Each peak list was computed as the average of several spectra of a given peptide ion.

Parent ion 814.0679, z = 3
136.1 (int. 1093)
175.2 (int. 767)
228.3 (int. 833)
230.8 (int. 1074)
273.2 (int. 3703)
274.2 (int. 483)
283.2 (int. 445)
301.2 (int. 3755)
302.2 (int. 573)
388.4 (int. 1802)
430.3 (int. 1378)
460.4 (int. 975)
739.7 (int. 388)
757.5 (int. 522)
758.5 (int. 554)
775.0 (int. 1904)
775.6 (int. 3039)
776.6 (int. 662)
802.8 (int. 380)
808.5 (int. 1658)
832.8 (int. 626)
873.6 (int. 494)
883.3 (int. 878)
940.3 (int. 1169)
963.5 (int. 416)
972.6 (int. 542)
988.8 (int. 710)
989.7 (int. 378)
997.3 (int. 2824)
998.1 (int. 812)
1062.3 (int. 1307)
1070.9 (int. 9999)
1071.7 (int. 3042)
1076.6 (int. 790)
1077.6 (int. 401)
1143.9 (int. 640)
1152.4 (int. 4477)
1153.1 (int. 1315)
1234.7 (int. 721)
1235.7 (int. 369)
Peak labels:
ion	m/z
y18 2+	1070.9
y19 2+	1152.4
b2	301.2
a2	273.2
y17 2+	997.3
y13 2+	775.0
y6 2+	388.4
prec-H2O 3+	808.5
b3-H2O	430.3
y16 2+	940.3
imm. Y	136.1
y3 2+	230.8
y3	460.4
y15 2+	883.3
b9	1076.6
y1	175.2
y10-NH3	1234.7
y14 2+	832.8
y6-NH3	758.5
y8-NH3	972.6
y6-H2O	757.5
y7-NH3	873.6
b2-H2O	283.2
b8	963.5
b9 isotope	1077.6
y12 2+	739.7
y10-NH3 isotope	1235.7
Peptide call: HYFNNTDALIYVVDSLDRER
P(correct): 0.99
Modified residues: none
Explained intensity: 76%
Residues whose order the peaks leave open: I10-D14, S15-D17, R18-E19

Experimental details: Species: Zea mays. These are HCD spectra. The fragment scans are low resolution (about ±0.5 m/z).